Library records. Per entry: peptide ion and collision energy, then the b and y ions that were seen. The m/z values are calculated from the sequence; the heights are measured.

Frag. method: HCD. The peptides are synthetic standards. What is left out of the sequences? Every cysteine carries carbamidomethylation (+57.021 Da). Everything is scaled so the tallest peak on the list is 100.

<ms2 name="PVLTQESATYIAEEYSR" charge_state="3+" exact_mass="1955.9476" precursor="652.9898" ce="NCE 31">
<x>175.1190 197.1284 262.1510 310.2125 411.2602 425.2143 434.2140 515.7457 539.3188 554.2569 601.7880 668.3614 683.2995 754.3366 826.4305 867.4207 927.4782 1030.4840 1090.5415 1131.5317 1202.5688 1203.6256</x>
<ab>26.0 20.7 14.9 14.6 4.5 17.9 3.4 1.0 11.7 34.1 1.6 11.1 32.8 100.0 8.1 44.9 15.6 7.4 1.2 4.5 1.0 0.9</ab>
<ann>"y1" "b2" "y2" "b3" "b4" "y3" "y7^2" "y8^2" "b5" "y4" "y10^2" "b6" "y5" "y6" "b8" "y7" "b9" "y8" "b10" "y9" "y10" "b11"</ann>
</ms2>

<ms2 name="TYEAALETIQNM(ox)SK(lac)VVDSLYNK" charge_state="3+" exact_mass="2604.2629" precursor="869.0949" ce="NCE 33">
<x>147.1128 261.1557 265.1183 394.1609 424.2191 465.1980 536.2351 537.3031 624.3351 649.3192 739.3621 807.3956 838.4305 937.4989 1035.5248 1224.6471 1371.6825 1485.7253 1613.7839</x>
<ab>52.2 69.7 77.6 44.7 57.8 28.4 30.9 15.9 99.4 17.5 92.6 11.2 100.0 93.2 21.5 56.0 19.8 14.9 10.0</ab>
<ann>"y1" "y2" "b2" "b3" "y3" "b4" "b5" "y4" "y5" "b6" "y6" "y13^2" "y7" "y8" "y17^2" "y10" "y11" "y12" "y13"</ann>
</ms2>

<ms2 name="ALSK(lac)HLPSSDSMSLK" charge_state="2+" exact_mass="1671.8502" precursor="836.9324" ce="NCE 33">
<x>147.1128 185.1284 260.1969 347.2289 565.3014 609.3355 701.3558 722.4196 951.4452 1064.5293 1201.5881</x>
<ab>42.5 12.1 18.1 63.2 24.7 40.1 10.4 48.4 100.0 14.2 10.5</ab>
<ann>"y1" "b2" "y2" "y3" "y5" "b5" "y12^2" "b6" "y9" "y10" "y11"</ann>
</ms2>